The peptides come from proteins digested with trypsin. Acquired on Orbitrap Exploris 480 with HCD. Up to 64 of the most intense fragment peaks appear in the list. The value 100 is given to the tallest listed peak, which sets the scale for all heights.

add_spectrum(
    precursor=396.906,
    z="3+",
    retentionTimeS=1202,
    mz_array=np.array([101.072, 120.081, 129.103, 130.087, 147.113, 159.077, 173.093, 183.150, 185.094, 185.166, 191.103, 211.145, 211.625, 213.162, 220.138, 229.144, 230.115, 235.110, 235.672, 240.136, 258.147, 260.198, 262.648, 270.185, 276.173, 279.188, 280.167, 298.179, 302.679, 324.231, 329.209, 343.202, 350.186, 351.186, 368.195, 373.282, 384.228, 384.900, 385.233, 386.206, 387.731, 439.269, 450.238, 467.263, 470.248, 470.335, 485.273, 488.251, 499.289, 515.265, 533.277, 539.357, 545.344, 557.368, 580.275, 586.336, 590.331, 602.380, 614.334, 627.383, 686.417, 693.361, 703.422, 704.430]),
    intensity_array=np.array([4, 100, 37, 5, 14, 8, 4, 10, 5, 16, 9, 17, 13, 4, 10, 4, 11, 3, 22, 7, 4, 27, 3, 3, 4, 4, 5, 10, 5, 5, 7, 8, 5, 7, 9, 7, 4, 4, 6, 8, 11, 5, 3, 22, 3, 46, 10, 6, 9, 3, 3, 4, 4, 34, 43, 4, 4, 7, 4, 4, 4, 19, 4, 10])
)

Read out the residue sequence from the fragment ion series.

The precursor appears at m/z 396.906 with charge 3+; its neutral mass is 1187.696 Da.

y fragments, read from the C-terminus, starting with one water and one proton (19.018):
y1 147.113: +128.095 = K
y2 260.198: +113.085 = L/I
y3 373.282: +113.084 = L/I
y4 470.335: +97.053 = P
y5 557.368: +87.033 = S
y6 704.430: +147.062 = F
How far from the last y ion to MH+? 484.27 = residues left unassigned

b series, N-terminal residue first, counted from a proton (1.007):
b2 258.147: +257.140 = maybe E + K, or R + T; order not shown
b3 386.206: +128.059 = Q
b4 485.273: +99.067 = V

The steps fix <gap 257.140>QVFSPLLK, where a mass stands for residues that they leave open. I and L are not distinguished.

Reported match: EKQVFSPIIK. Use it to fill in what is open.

Gap 257.140 -> EK (257.138)
Total: 1187.691 Da calculated, 1187.696 Da from the precursor.

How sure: almost certain
Assigned peaks:
120.08: imm F
470.34: y4
129.10: y1-18
557.37: y5
260.20: y2
235.67: y4(2+)
467.26: b4-18
211.15: int PI
147.11: y1
298.18: int SPI
704.43: y6
183.15: int PI-28
485.27: b4
368.20: b3-18
386.21: b3
240.14: b2-18
373.28: y3
351.19: b6-18(2+)
324.23: int PII
185.09: b3-17(2+)
280.17: int SPI-18
130.09: y1-17
101.07: imm Q
279.19: y5(2+)
614.33: b5-18
258.15: b2
539.36: y5-18
270.19: y5-18(2+)
235.11: int FS